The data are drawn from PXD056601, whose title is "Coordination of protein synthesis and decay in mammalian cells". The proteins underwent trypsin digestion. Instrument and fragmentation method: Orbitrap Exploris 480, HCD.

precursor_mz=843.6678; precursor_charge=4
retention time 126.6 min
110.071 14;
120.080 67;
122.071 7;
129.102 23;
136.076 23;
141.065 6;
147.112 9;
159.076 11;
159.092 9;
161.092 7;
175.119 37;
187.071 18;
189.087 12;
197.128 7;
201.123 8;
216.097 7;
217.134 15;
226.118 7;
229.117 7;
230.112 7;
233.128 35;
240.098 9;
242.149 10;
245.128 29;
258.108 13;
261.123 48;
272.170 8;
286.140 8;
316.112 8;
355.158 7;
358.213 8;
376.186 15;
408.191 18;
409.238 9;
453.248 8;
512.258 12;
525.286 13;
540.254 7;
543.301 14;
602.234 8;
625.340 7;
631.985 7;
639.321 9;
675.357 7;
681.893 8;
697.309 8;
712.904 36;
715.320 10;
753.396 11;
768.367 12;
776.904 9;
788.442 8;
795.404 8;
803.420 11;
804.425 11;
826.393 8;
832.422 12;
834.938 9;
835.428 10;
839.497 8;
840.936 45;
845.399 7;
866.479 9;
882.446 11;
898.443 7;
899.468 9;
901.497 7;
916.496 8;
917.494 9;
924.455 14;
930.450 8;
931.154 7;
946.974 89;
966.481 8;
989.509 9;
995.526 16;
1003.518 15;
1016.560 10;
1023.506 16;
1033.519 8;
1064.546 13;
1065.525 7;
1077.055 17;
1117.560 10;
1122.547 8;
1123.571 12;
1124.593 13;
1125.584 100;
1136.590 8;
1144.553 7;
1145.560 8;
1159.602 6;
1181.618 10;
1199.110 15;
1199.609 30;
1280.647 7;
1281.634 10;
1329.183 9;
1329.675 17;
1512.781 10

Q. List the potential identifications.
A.
- GEEQSAIPYFPFIPDQPFRVEILC[+57.0215]EHPR (very strong, 99%)

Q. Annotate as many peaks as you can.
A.
- imm. H, 110.071
- imm. F, 120.080
- imm. Y, 136.076
- a2, 159.076
- y1, 175.119
- b2, 187.071
- int. VE-CO, 201.123
- int. QS, 216.097
- int. FP-CO, 217.134
- int. QP, 226.118
- int. VE, 229.117
- int. EQ-CO, 230.112
- int. EQ-H2O, 240.098
- int. FP, 245.128
- int. EQ, 258.108
- y4-NH3 2+, 261.123
- y2, 272.170
- b3, 316.112
- int. PFI, 358.213
- int. PYF, 408.191
- y3, 409.238
- b6, 602.234
- b7-H2O, 697.309
- b7, 715.320
- y12 2+, 776.904
- y13-NH3 2+, 832.422
- y13 2+, 840.936
- y14 2+, 898.443
- y7, 924.455
- y15 2+, 946.974
- y16 2+, 1003.518
- y17 2+, 1077.055
- y18 2+, 1125.584
- y19 2+, 1199.110
- y19 2+ isotope, 1199.609
- y20 2+, 1280.647
- y21 2+, 1329.183
- y21 2+ isotope, 1329.675